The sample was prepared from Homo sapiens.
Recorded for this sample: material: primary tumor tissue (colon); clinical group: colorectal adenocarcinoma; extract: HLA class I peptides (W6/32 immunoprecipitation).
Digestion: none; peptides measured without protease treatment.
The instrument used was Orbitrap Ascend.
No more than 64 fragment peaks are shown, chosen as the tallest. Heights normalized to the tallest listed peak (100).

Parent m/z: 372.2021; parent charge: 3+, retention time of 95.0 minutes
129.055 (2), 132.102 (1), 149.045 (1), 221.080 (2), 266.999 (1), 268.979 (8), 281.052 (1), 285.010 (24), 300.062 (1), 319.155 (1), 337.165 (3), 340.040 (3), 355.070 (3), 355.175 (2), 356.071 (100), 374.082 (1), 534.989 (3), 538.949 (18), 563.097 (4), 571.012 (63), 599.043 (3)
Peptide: DHDLLKNFI - toss-up, 60%
Observed mass: 1113.584 Da
Peak labels: y1 = 132.10